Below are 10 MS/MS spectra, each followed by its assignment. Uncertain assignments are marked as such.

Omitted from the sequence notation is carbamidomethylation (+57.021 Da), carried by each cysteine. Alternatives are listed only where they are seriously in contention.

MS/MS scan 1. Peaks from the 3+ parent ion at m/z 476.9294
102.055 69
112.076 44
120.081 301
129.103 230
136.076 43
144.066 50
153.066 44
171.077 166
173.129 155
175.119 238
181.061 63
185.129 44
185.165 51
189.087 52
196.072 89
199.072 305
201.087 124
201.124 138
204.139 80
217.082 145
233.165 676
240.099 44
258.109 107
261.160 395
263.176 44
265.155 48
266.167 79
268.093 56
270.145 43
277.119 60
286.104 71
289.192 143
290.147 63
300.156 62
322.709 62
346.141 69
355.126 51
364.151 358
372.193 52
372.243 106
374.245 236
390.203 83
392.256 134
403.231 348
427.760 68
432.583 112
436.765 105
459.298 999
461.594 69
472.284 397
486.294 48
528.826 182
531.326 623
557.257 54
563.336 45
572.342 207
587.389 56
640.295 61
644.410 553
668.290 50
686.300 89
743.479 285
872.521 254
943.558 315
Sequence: unassigned

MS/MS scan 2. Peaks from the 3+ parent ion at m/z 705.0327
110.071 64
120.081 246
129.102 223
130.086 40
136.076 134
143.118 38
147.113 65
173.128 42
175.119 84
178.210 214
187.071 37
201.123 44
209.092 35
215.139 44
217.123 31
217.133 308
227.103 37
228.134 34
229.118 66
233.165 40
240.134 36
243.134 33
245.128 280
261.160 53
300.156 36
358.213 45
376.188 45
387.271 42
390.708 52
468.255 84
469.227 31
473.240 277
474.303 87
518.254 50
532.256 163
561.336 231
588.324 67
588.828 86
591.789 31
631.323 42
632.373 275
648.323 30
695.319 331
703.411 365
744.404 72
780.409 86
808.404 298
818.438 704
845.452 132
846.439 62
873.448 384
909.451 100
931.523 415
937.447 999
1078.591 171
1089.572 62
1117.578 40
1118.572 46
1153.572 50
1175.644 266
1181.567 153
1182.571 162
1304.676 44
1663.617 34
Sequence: M(+15.99)RIDYIEPFLDAASSVLR as its M+1 isotope (prob. 0.99)
Order not fixed by the main ion series: M1-D4, V16-L17
Peak identities: [(937.447, "b7"), (818.438, "y8"), (931.523, "y9"), (873.448, "b7-CH4SO"), (703.411, "y7"), (695.319, "b5"), (217.133, "PF-CO internal"), (808.404, "b6"), (245.128, "PF internal"), (473.240, "PFLD internal"), (632.373, "y6"), (1175.644, "y11"), (120.081, "imm. F"), (561.336, "y5"), (1078.591, "y10"), (532.256, "b4"), (1182.571, "b9 isotope"), (1181.567, "b9"), (136.076, "imm. Y"), (909.451, "a7"), (474.303, "y4"), (780.409, "a6"), (588.828, "y11++ isotope"), (175.119, "y1"), (468.255, "b4-CH4SO"), (744.404, "b6-CH4SO"), (588.324, "y11++"), (229.118, "ID internal"), (261.160, "FL internal"), (1153.572, "a9"), (1118.572, "b9-CH4SO isotope"), (376.188, "FLD internal"), (358.213, "PFL internal"), (201.123, "ID-CO internal"), (215.139, "IE-CO internal"), (1304.676, "y12"), (387.271, "y3"), (631.323, "b5-CH4SO"), (1117.578, "b9-CH4SO"), (233.165, "FL-CO internal"), (187.071, "DA internal"), (227.103, "EP internal"), (300.156, "LDA internal"), (209.092, "EP-H2O internal"), (243.134, "IE internal"), (469.227, "b7++")]

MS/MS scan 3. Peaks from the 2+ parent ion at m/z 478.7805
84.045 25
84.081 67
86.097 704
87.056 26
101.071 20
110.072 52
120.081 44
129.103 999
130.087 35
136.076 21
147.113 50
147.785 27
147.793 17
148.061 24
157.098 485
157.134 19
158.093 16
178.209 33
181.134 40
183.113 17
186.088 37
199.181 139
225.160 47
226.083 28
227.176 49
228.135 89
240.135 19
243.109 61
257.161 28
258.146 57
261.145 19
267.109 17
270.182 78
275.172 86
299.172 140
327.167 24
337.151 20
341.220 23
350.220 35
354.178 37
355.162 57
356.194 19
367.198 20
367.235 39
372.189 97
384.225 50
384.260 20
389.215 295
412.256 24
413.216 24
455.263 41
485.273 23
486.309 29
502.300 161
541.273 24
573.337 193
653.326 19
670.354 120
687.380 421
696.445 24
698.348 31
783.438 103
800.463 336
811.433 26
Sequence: (+42.01)-ILNAINQK as its M+1 isotope (prob. 0.90)
Order not fixed by the main ion series: none
Peak identities: [(129.103, "y1-H2O"), (86.097, "imm. L/I"), (687.380, "y6"), (800.463, "y7"), (389.215, "y3"), (573.337, "y5"), (502.300, "y4"), (299.172, "LNA internal"), (670.354, "y6-NH3"), (783.438, "y7-NH3"), (372.189, "y3-NH3"), (228.135, "LN internal"), (275.172, "y2"), (84.081, "imm. K-NH3"), (243.109, "NQ internal"), (258.146, "y2-NH3"), (147.113, "y1"), (186.088, "NA internal"), (130.087, "y1-NH3"), (257.161, "y2-H2O"), (87.056, "imm. N"), (84.045, "imm. Q-NH3"), (413.216, "NAIN internal"), (412.256, "LNAI internal"), (485.273, "y4-NH3"), (101.071, "imm. Q"), (356.194, "INQ internal"), (158.093, "NA-CO internal")]

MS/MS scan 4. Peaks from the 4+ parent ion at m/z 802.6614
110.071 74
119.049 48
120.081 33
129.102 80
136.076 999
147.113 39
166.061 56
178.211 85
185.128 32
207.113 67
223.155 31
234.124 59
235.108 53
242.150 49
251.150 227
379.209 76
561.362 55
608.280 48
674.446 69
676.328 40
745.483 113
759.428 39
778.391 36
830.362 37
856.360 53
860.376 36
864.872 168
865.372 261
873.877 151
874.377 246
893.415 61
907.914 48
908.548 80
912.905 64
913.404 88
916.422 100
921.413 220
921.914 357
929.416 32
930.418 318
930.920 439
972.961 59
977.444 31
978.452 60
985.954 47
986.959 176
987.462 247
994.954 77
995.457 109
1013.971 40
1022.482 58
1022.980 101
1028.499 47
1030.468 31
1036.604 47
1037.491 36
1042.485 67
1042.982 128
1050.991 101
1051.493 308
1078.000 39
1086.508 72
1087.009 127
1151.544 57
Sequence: unknown

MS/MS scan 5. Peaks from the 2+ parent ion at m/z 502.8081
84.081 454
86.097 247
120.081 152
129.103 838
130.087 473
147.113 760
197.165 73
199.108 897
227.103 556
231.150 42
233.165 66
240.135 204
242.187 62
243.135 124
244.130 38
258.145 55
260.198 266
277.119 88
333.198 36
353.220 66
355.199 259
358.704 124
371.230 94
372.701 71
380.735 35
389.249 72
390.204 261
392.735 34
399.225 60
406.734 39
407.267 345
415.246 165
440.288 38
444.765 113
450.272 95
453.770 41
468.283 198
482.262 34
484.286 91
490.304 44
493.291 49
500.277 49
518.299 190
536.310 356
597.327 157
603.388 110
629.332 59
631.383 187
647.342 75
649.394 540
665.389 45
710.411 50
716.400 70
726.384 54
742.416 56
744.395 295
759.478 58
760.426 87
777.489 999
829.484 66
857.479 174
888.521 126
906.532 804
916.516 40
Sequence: none found

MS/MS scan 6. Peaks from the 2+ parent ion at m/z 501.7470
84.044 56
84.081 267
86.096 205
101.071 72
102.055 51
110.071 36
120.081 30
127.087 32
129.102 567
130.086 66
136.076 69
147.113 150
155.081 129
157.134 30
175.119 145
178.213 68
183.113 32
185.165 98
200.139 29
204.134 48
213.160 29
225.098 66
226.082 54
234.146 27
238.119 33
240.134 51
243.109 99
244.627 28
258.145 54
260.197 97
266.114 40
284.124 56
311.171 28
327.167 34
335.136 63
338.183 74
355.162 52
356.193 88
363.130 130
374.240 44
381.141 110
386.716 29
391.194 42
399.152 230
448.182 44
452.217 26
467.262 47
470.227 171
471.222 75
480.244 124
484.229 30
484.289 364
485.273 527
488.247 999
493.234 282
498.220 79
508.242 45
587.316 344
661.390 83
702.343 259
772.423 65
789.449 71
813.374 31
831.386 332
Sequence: no peptide assigned

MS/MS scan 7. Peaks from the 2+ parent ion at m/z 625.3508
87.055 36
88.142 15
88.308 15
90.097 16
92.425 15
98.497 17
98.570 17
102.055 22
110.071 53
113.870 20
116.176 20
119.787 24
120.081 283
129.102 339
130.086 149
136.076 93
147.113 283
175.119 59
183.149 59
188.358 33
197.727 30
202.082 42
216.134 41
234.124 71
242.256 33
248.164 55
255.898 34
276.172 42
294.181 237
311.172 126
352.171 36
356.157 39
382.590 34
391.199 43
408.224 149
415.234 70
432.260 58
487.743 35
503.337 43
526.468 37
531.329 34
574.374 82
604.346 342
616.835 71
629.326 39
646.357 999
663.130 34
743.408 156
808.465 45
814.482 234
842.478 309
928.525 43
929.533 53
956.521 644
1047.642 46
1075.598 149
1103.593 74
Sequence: unassigned

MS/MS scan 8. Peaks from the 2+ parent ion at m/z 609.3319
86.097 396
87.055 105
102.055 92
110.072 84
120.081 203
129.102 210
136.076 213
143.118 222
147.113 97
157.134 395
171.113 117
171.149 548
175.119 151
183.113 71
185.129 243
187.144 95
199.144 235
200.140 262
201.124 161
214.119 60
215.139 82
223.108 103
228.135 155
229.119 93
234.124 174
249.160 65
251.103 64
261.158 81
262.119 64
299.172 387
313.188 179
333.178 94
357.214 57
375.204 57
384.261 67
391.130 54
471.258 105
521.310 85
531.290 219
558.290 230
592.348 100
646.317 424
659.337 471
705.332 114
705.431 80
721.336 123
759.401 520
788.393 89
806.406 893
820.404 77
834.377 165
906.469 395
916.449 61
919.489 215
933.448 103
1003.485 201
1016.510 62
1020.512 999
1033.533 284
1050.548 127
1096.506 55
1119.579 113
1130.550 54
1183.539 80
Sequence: not identified

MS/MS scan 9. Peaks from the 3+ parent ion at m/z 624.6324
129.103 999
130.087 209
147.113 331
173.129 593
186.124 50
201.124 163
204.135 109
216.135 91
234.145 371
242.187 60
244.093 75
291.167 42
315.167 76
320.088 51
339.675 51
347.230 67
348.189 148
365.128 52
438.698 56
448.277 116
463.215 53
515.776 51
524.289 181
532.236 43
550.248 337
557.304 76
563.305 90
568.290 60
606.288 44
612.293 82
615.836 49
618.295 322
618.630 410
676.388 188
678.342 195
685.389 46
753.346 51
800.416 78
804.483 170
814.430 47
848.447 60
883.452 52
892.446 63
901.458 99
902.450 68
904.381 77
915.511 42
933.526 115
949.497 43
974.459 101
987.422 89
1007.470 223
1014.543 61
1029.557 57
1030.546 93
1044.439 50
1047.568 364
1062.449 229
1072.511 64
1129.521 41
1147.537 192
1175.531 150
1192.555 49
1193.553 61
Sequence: no reliable match

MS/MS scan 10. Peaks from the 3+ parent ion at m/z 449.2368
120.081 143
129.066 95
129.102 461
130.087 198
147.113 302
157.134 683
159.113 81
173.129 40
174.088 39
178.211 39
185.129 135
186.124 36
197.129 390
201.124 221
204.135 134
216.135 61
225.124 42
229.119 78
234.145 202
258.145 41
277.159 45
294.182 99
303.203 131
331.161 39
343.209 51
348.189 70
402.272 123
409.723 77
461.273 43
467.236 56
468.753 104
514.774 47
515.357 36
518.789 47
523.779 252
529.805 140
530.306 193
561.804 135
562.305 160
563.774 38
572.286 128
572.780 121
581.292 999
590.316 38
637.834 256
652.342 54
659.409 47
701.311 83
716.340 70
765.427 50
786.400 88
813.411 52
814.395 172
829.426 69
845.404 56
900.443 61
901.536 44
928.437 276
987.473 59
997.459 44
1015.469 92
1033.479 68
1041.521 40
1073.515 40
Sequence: ALDLDRELN(+0.98)SKA (prob. 0.99)
Order not fixed by the main ion series: R6-E7, L8-N9, S10-A12
Peak identities: [(581.292, "y10++"), (157.134, "a2"), (637.834, "y11++"), (523.779, "y9++"), (201.124, "y2-NH3"), (185.129, "b2"), (572.286, "y10-H2O++"), (572.780, "y10-NH3++"), (409.723, "y7++"), (467.236, "y8++"), (813.411, "b7"), (514.774, "y9-H2O++"), (258.145, "y5-H2O++"), (1041.521, "b9"), (331.161, "N(+0.98)SK internal")]

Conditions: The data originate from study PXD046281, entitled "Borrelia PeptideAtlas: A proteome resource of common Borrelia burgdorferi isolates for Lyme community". Source species: Borreliella burgdorferi. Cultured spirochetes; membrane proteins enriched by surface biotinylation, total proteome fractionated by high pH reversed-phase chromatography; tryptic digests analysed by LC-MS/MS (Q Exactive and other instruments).